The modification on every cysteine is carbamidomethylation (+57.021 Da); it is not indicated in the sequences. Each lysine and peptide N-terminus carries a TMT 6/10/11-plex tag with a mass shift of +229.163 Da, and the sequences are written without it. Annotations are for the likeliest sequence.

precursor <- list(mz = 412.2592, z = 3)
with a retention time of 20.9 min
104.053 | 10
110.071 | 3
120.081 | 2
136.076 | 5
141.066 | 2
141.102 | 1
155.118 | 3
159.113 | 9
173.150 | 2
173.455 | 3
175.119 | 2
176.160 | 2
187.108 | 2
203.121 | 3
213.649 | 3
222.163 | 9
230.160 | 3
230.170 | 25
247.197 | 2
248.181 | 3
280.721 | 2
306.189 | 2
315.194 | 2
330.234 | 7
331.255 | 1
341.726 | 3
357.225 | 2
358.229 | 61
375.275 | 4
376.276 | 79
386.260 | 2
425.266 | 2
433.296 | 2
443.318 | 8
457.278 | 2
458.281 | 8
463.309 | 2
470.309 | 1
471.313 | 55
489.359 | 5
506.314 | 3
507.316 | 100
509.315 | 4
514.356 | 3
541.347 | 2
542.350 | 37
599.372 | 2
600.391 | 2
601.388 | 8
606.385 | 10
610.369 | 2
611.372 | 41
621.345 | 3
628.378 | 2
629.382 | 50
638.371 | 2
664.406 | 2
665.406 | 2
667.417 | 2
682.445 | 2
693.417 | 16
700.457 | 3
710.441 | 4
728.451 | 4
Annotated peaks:
376.276 y1
507.316 y2
606.385 y3
693.417 y4
358.229 b1
471.313 b2
542.350 b3
629.382 b4
728.451 b5
611.372 b4-H2O
710.441 b5-H2O
330.234 a1
443.318 a2
514.356 a3
601.388 a4
700.457 a5
159.113 internal-SV-CO
187.108 internal-SV
104.053 Imm-M
230.170 cleaved tag
Match: QIASVMK, probability 0.99
Molecular formula: C49[13C]8H101N11[15N]2O14S | Precursor error: +3.0 ppm | Cleavages seen: 6 of 6 | Protein: Aspartate aminotransferase, cytoplasmic (GOT1, P17174) | Organism: Homo sapiens | Measured neutral mass: 1233.756 Da | Stretches of unproven order: none

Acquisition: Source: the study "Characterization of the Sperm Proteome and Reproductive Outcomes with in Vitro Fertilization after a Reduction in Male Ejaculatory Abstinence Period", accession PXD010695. This one is from Homo sapiens. Experimental condition: material: sperm from semen; clinical group: normal. Proteolytic enzyme: trypsin. Measured on Orbitrap Fusion (HCD).